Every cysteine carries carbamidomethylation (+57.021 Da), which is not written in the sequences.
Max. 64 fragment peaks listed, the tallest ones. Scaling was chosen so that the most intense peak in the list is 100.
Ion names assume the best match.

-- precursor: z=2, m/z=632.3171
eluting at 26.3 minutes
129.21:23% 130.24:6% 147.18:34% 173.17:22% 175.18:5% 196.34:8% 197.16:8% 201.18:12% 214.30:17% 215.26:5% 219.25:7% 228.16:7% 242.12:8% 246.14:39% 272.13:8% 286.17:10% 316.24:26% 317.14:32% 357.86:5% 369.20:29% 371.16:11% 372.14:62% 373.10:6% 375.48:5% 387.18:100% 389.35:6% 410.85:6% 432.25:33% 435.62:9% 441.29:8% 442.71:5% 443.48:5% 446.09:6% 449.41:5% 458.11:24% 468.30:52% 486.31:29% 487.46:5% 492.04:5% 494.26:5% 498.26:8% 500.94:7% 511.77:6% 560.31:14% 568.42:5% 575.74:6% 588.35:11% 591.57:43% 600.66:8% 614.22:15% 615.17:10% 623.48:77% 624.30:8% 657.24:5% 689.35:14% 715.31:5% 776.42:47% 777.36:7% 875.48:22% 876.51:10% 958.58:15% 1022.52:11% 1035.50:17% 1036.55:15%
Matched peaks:
y1 147.18
y2 246.14
y5 560.31
y6 689.35
y7 776.42
y8 875.48
y9 1022.52
y9²⁺ 511.77
y10²⁺ 568.42
b2 242.12
b3 389.35
y1-H2O 129.21
y2-H2O 228.16
y4-NH3 486.31
b3-H2O 371.16
b3-NH3 372.14
a2 214.30
precursor-H2O²⁺ 623.48
b3-NH3 M+1 373.10
y4-NH3 M+1 487.46
y7 M+1 777.36
y8 M+1 876.51
Top candidate: QIM[+15.9949]VSEGQEVK - 99%
Elemental formula: C52H90N14O20S | Precursor error: +1.6 ppm | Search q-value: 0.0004 | Observed mass: 1262.620 Da | Residues whose order the peaks leave open: G7-E9

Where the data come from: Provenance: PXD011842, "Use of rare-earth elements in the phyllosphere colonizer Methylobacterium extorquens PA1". Origin (species): Methylorubrum extorquens PA1. Sample details: strain: PA1; material: bacterial cells. The digesting enzyme was trypsin. Instrument and fragmentation method: Orbitrap Fusion, HCD. Fragments were measured at unit resolution, so match them within 0.5 m/z.